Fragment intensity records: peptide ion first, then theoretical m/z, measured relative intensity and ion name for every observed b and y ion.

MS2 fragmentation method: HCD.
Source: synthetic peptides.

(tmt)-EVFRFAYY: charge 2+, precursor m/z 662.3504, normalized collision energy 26
182.081 20 y1
345.145 39 y2
359.213 28 b1
381.229 38 b4²⁺
454.763 13 b5²⁺
458.281 23 b2
490.282 34 b6²⁺
571.813 100 b7²⁺
605.350 14 b3
761.451 8 b4
866.420 20 y6
965.488 40 y7
979.556 10 b6

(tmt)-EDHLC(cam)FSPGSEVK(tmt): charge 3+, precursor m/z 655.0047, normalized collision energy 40
306.153 53 b3²⁺
359.213 8 b1
362.695 14 b4²⁺
376.276 42 y1
423.250 4 y6²⁺
442.710 19 b5²⁺
474.240 71 b2
475.344 26 y2
559.761 1 b7²⁺
604.387 10 y3
611.299 100 b3
691.419 14 y4
724.383 24 b4
748.440 27 y5
845.493 32 y6
884.413 7 b5
932.525 6 y7
1031.482 2 b6
1118.514 1 b7

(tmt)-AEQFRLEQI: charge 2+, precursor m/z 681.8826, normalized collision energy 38
132.102 8 y1
260.160 15 y2
301.207 32 b1
430.250 58 b2
431.243 71 b5²⁺
487.785 14 b6²⁺
552.306 100 b7²⁺
558.308 91 b3
616.335 49 b8²⁺
658.388 9 y5
705.377 38 b4
805.457 14 y6
933.515 30 y7
1062.558 24 y8

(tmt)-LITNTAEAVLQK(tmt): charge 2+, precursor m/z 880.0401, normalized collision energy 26
343.254 90 b1
376.276 62 y1
456.338 100 b2
504.334 56 y2
557.386 38 b3
617.418 87 y3
671.429 33 b4
716.487 35 y4
772.477 37 b5
787.524 56 y5
843.514 41 b6
916.567 35 y6
972.556 54 b7
987.604 45 y7
1043.593 44 b8
1088.651 31 y8
1142.662 64 b9
1202.694 36 y9
1255.746 41 b10
1303.742 88 y10
1383.804 31 b11
1416.826 63 y11

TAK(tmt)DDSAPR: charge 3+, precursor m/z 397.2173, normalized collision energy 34
136.589 1 y2²⁺
173.092 32 b2
175.119 17 y1
265.679 6 b3²⁺
272.172 25 y2
323.192 1 b4²⁺
343.209 17 y3
380.706 1 b5²⁺
430.241 100 y4
509.280 92 y7²⁺
530.350 5 b3
544.799 31 y8²⁺
545.268 33 y5
645.377 4 b4
660.295 29 y6

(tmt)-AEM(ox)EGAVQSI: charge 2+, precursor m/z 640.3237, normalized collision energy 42
132.102 36 y1
219.134 33 y2
301.207 19 b1
347.193 3 y3
430.250 49 b2
577.285 31 b3
706.328 13 b4
763.349 77 b5
834.386 100 b6
933.455 14 b7
1061.513 2 b8

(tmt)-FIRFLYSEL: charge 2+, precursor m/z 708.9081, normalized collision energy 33
132.102 6 y1
261.145 4 y2
348.177 9 y3
377.239 12 b1
397.250 5 b4²⁺
453.792 12 b5²⁺
490.323 4 b2
511.240 3 y4
535.323 17 b6²⁺
578.839 23 b7²⁺
643.361 100 b8²⁺
646.424 3 b3
906.576 5 b5
927.493 6 y7
1040.578 8 y8
1069.640 8 b6
1156.672 5 b7
1285.714 3 b8

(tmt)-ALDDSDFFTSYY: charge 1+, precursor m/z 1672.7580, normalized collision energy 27
301.207 6 b1
414.291 10 b2
529.318 38 b3
644.345 64 b4
731.377 13 b5
846.404 100 b6
993.473 63 b7
1140.541 87 b8
1241.589 60 b9
1328.621 48 b10
1491.684 57 b11